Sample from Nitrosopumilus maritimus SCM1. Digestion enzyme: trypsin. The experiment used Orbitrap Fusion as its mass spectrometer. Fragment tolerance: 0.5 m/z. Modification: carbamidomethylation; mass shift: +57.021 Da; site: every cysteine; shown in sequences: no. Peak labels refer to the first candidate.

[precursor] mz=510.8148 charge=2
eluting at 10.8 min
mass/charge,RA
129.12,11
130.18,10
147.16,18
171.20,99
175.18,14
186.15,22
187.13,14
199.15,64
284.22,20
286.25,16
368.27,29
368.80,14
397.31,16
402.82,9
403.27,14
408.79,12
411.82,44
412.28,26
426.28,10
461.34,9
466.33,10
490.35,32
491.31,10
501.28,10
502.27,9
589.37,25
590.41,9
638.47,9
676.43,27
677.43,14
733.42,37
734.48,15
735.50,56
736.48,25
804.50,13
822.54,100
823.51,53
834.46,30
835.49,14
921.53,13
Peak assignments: 147.16 = y1; 284.22 = y2; 397.31 = y3; 638.47 = y5; 735.50 = y6; 368.27 = y6^2; 822.54 = y7; 411.82 = y7^2; 921.53 = y8; 461.34 = y8^2; 199.15 = b2; 286.25 = b3; 129.12 = y1-H2O; 804.50 = y7-H2O; 171.20 = a2; 736.48 = y6+i; 823.51 = y7+i
Putative peptide: VVSPQILHK, 0.99
Mods: none; Formula: C47H81N13O12; Calculated monoisotopic mass: 1019.6128 Da; Mass error: +2.2 ppm; Matched intensity: 61%; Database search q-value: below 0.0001; Protein: 3-hydroxypropionate--CoA ligase [ADP-forming] (Nmar_1309, A9A2G6); Position in protein: 62-70; Measured neutral mass: 1019.615 Da